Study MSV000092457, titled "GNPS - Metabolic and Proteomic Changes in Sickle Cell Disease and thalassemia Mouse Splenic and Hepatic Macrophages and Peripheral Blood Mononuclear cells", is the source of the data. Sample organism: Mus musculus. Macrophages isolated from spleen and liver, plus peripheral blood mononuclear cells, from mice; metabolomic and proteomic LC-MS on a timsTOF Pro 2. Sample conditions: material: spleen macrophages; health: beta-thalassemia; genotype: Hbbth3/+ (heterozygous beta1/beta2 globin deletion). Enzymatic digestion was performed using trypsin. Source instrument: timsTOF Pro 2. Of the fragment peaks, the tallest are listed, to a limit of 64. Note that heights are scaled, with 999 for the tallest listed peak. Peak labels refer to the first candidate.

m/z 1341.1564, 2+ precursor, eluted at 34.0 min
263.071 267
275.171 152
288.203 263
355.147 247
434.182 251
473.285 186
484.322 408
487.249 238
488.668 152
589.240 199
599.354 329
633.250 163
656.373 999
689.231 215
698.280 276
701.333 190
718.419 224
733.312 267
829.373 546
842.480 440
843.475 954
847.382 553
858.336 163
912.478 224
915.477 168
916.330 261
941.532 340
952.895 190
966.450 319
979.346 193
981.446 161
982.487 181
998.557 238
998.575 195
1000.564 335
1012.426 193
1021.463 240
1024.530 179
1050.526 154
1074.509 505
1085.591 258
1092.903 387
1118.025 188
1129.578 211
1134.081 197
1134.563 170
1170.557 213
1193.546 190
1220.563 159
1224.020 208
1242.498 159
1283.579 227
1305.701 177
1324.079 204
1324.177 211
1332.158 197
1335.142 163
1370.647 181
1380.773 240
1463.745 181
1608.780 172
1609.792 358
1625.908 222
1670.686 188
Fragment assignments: y(2) 288.203, y(4) 484.322, y(5) 599.354, y(6) 656.373, y(8) 842.480, y(9) 941.532, y(10) 998.557, y(11) 1085.591, y(21)++ 1134.081, b(6) 633.250, b(8) 847.382, b(10) 1074.509, b(8)-H2O 829.373, b(11)-NH3 1220.563, p-H2O++ 1332.158
Rank 1: LEGDM[Oxidation]ATIQVYEETSGVSVGDPVLR
Match confidence: very high
Modified residues: oxidation on M5; Theoretical neutral mass: 2680.2902 Da; Share of listed intensity explained: 33%; Protein match: V-type proton ATPase catalytic subunit A (Atp6v1a, P50516); Organism: Mus musculus; Order not shown by the fragments: L1-D4, M5-A6, T7-I8, Q9-V10, Y11-T14, S18-V19, P22-V23, L24-R25